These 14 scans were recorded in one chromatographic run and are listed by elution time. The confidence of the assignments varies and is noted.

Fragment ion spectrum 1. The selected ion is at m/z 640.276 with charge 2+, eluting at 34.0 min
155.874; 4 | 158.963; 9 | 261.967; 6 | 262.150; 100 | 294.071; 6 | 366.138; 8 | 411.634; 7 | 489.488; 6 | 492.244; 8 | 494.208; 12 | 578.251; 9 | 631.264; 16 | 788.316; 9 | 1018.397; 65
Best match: no reliable match

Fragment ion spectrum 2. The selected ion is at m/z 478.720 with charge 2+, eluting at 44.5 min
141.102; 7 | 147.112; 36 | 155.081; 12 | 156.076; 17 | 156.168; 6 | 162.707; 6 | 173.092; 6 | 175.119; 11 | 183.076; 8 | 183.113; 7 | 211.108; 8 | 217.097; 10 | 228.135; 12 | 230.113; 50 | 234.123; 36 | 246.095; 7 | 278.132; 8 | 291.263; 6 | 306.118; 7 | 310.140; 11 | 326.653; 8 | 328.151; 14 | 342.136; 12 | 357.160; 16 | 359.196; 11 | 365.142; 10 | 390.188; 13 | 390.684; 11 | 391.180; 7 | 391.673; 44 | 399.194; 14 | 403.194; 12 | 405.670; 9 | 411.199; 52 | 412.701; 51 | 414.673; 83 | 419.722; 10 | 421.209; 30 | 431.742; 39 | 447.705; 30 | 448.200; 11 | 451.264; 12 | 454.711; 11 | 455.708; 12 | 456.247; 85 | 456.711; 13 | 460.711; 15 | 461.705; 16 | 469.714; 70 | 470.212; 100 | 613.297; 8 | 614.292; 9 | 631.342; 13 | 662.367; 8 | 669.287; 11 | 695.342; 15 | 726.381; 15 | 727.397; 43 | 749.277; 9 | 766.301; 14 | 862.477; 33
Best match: no peptide assigned

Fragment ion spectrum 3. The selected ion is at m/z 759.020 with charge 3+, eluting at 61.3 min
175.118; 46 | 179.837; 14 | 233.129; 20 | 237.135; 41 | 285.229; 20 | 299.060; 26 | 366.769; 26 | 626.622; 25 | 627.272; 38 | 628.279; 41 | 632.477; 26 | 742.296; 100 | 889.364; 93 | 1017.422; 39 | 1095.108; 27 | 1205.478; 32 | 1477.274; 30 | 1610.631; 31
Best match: no peptide assigned

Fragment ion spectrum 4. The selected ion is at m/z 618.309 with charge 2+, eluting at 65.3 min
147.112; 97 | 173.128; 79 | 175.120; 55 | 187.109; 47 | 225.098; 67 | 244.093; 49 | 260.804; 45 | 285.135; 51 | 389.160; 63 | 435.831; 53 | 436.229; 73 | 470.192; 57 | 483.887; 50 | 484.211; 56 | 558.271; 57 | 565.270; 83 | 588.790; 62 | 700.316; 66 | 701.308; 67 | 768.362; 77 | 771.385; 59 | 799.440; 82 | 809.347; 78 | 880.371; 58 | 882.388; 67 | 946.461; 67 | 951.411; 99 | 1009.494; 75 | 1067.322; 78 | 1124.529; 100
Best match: unidentified

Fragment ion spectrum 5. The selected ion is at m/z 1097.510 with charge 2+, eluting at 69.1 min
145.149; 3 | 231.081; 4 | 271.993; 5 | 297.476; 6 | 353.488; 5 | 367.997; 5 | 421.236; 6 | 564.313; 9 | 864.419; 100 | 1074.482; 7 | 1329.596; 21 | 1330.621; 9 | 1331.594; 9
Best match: unknown

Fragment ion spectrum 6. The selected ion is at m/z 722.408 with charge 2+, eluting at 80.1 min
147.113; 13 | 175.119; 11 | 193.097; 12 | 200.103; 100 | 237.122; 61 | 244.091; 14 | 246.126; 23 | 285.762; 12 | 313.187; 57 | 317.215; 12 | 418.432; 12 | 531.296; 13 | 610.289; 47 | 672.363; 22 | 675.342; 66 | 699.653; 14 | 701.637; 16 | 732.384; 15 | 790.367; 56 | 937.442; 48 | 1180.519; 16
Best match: no peptide assigned

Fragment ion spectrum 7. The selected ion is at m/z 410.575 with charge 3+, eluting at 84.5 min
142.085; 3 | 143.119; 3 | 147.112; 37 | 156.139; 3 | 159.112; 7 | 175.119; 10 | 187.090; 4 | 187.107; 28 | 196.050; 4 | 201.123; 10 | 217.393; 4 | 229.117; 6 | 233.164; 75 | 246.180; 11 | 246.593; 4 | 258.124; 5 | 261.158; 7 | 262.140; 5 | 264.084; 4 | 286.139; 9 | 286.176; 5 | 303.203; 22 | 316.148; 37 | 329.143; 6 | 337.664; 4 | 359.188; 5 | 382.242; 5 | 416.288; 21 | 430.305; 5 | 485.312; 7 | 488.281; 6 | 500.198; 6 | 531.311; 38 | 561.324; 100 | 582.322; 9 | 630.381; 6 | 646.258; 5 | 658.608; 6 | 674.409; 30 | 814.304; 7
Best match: unknown

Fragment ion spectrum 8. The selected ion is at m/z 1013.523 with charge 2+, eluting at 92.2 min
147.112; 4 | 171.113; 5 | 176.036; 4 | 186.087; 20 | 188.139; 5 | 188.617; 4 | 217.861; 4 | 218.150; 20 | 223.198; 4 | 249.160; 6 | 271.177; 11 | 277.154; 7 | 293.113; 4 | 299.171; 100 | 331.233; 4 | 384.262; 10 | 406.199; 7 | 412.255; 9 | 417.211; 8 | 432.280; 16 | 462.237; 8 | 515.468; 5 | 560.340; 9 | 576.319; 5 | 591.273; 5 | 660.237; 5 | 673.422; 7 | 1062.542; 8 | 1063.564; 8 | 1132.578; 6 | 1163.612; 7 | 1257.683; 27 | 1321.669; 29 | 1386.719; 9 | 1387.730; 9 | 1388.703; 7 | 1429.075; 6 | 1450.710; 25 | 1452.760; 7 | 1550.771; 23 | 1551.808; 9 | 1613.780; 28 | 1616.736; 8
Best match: unassigned

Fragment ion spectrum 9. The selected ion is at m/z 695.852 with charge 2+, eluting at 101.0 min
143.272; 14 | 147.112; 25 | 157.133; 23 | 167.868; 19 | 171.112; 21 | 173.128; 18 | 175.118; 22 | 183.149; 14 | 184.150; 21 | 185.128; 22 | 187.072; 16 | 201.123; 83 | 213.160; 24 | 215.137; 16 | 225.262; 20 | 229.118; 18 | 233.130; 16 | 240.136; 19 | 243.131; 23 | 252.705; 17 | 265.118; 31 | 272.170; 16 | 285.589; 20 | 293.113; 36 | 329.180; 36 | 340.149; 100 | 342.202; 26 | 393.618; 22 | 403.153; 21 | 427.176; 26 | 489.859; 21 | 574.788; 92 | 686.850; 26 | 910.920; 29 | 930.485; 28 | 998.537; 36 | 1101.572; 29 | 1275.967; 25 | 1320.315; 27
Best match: no reliable match

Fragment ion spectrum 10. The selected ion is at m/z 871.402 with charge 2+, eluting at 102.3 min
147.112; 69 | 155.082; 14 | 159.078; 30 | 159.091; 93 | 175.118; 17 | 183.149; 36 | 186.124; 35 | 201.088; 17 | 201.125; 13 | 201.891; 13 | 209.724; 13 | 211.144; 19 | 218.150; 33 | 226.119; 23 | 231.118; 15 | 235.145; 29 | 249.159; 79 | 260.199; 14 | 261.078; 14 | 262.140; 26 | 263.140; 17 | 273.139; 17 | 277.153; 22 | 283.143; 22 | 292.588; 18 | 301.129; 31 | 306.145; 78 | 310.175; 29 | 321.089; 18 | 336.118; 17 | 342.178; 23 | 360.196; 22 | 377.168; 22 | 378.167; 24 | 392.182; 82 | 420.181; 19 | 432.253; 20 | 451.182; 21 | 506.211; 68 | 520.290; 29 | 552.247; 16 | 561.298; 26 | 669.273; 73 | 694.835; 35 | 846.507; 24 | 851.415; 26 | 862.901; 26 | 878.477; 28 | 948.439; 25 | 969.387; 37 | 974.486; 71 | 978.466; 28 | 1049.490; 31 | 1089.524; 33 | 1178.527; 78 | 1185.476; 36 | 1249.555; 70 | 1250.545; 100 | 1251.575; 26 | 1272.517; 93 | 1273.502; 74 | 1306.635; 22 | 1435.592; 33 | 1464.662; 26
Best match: unknown
Part of the spectrum fits: TGFYSSENWYEDDK, 2+, precursor 870.86. Ions: 147.112: y1, 159.078: b2, 262.140: y2, 306.145: b3, 377.168: y3, 506.211: y4, 669.273: y5, 1185.476: y9

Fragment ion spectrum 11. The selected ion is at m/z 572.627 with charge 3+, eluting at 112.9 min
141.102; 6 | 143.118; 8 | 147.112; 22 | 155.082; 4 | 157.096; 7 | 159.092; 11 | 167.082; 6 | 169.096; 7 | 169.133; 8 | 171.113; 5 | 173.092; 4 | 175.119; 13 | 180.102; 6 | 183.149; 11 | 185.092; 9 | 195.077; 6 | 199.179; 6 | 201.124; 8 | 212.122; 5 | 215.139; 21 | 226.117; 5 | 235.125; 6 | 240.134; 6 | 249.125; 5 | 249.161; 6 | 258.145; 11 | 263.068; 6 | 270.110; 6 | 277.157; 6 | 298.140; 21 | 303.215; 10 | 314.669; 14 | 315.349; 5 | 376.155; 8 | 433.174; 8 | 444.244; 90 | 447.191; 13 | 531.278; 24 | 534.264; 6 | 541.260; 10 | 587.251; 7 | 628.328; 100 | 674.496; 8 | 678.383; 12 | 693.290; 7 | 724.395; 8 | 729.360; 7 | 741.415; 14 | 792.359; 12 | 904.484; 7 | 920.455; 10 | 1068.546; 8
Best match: not identified

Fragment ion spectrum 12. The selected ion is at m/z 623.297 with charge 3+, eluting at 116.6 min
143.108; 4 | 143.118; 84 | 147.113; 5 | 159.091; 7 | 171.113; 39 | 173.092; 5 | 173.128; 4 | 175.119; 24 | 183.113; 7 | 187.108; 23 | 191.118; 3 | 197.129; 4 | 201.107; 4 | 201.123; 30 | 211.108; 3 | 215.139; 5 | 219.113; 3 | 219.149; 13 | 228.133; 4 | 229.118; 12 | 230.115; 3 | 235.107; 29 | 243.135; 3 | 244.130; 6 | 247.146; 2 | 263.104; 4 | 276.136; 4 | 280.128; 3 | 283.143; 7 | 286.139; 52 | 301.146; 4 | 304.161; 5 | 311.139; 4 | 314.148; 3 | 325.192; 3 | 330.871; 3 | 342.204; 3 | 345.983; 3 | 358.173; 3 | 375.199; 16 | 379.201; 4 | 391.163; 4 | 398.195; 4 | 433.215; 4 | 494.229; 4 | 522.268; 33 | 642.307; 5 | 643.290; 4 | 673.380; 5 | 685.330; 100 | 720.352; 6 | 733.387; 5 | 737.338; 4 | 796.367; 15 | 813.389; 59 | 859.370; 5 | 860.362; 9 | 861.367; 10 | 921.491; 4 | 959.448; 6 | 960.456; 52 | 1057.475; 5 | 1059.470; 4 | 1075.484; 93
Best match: none found
Part of the spectrum fits: GIDFQYFAER, 2+, precursor 623.30. Ions: 171.113: b2, 175.119: y1, 286.139: b3, 304.161: y2, 375.199: y3, 522.268: y4, 685.330: y5, 813.389: y6, 960.456: y7, 1075.484: y8

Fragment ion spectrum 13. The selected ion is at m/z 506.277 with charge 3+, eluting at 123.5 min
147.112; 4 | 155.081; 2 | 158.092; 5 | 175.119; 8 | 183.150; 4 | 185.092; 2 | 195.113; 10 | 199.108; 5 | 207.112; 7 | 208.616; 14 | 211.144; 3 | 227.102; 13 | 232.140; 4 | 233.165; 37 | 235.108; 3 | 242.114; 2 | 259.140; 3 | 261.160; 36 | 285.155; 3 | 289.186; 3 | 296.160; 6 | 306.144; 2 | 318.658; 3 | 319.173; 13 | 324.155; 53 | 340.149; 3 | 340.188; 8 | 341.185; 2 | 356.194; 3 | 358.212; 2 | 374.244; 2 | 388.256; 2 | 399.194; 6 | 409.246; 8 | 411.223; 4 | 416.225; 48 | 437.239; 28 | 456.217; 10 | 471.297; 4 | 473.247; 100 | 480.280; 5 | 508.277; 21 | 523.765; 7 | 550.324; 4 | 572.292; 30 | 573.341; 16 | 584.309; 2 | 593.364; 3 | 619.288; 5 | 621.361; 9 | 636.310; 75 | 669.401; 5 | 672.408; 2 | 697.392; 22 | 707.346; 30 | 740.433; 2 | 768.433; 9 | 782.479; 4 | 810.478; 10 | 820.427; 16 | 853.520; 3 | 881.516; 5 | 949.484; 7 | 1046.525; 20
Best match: QIARDILAERGFQ
Confidence: 25%
Matched peaks: 636.310: y5, 318.658: y5(2+), 707.346: y6, 820.427: y7, 584.309: b5, 697.392: b6, 810.478: b7, 881.516: b8, 619.288: y5-NH3, 296.160: b3-NH3, 669.401: a6, 782.479: a7, 853.520: a8

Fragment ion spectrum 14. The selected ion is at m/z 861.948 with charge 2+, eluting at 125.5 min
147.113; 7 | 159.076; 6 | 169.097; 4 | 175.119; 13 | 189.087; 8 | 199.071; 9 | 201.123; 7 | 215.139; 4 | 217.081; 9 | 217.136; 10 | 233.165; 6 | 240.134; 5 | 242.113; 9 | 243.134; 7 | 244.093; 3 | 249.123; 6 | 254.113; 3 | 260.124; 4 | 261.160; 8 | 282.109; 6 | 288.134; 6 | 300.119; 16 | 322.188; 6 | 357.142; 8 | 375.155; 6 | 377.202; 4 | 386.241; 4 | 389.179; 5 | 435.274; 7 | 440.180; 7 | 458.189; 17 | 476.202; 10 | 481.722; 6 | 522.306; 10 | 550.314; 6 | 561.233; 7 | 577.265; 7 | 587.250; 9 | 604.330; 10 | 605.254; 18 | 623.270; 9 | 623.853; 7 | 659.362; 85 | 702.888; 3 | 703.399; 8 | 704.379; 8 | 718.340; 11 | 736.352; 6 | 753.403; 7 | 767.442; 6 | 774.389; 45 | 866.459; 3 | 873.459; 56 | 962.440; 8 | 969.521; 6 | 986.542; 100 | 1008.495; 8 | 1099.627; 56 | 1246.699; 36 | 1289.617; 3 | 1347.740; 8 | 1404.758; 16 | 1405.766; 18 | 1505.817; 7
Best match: unassigned

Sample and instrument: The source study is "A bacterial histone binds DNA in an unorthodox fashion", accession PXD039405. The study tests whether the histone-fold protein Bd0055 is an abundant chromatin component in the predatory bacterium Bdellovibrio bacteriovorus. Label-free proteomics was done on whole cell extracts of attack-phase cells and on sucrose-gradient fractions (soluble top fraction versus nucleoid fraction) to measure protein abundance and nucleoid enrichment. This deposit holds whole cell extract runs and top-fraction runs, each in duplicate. Whole cell extracts or sucrose-gradient fractions digested with LysC/trypsin (iST PreOmics kit); nano-LC C18 with DMSO/formic acid gradients; data-dependent positive mode on Q Exactive (HCD) or LTQ Orbitrap Velos (CID); MaxQuant label-free quantification. Sample details: organism: Bdellovibrio bacteriovorus; material: cells; extract: whole cell extract; method: Q Exactive, HCD, 120 min gradient. The enzyme used for digestion was trypsin. Fragmented using HCD.